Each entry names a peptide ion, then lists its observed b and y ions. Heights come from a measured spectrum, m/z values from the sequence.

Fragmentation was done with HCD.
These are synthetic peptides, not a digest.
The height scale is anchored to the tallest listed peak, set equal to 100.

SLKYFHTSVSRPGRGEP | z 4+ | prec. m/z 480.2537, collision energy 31
201.123;18 b2|384.201;3 b10+++|
384.709;6 y7++|388.708;17 b6++|
427.222;27 y12+++|428.225;18 y8++|
439.232;14 b7++|458.236;7 y4|
476.244;66 y13+++|477.759;22 y9++|
482.748;5 b8++|492.282;5 b4|
521.275;88 y10++|530.599;32 y14+++|
532.282;4 b9++|539.627;5 b14+++|
558.634;3 b15+++|571.799;96 y11++|
573.297;100 y15+++|610.992;5 y16+++|
639.350;7 b5|640.329;31 y12++|
713.863;23 y13++|776.409;5 b6|
795.395;14 y14++

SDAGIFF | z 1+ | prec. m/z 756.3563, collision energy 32
166.086;4 y1|203.066;10 b2|
274.103;16 b3|313.155;28 y2|
331.125;100 b4|444.209;21 b5|
591.277;2 b6

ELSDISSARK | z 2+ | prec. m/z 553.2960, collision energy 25
147.113;6 y1|243.134;30 b2|
303.214;3 y2|330.166;5 b3|
331.203;13 y6++|374.251;3 y3|
388.717;6 y7++|432.233;59 y8++|
445.193;22 b4|461.283;17 y4|
480.243;2 b9++|488.775;23 y9++|
548.315;100 y5|558.277;10 b5|
645.309;2 b6|661.399;30 y6|
776.426;20 y7|863.458;70 y8|
959.479;5 b9

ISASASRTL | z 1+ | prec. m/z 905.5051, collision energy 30
233.150;6 y2|359.193;6 b4|
389.251;6 y3|430.230;9 b5|
476.283;6 y4|634.352;3 y6|
673.363;53 b7|705.389;5 y7|
774.410;21 b8|792.421;100 y8

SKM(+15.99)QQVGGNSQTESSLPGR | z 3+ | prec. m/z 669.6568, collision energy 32
165.100;1 y3++|175.119;7 y1|
216.134;14 b2|232.140;5 y2|
329.193;83 y3|363.170;5 b3|
423.719;1 y8++|442.277;18 y4|
473.724;4 b9++|491.228;8 b4|
517.240;11 b10++|529.309;38 y5|
581.269;2 b11++|616.341;100 y6|
619.287;15 b5|631.793;3 b12++|
645.308;1 y13++|718.355;26 b6|
745.384;62 y7|775.377;5 b7|
832.398;4 b8|846.432;81 y8|
888.415;1 b17++|946.441;9 b9|
974.490;12 y9|1033.473;5 b10|
1061.522;6 y10|1161.532;4 b11|
1232.587;1 y12|1289.608;3 y13

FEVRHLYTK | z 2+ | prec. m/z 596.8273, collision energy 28
147.113;80 y1|248.160;100 y2|
391.719;28 b6++|411.224;40 y3|
458.772;69 y7++|473.251;44 b7++|
523.293;18 y8++|523.775;47 b8++|
782.431;74 b6|916.536;20 y7|
945.494;89 b7|1046.542;42 b8

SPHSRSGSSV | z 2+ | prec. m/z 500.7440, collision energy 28
118.086;2 y1|185.092;5 b2|
205.118;2 y2|322.151;3 b3|
398.688;2 b8++|408.702;100 y8++|
442.204;4 b9++|457.228;9 y9++|
592.305;2 y6|679.337;15 y7|
816.396;15 y8

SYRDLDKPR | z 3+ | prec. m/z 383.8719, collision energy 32
136.589;4 y2++|175.119;38 y1|
200.637;4 y3++|204.106;1 b3++|
251.103;5 b2|258.150;5 y4++|
261.619;10 b4++|272.172;100 y2|
314.692;6 y5++|372.206;2 y6++|
400.267;46 y3|407.204;8 b3|
450.257;26 y7++|515.294;28 y4|
522.231;51 b4|531.788;25 y8++|
635.315;8 b5|743.405;3 y6|
750.342;25 b6

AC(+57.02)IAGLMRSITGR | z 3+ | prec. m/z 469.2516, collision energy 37
175.119;30 y1|232.075;38 b2|
232.140;3 y2|333.188;5 y3|
345.159;3 b3|410.727;4 y7++|
446.272;5 y4|467.269;3 y8++|
495.779;27 y9++|531.298;100 y10++|
533.304;20 y5|587.840;88 y11++|
616.318;1 b12++|667.855;13 y12++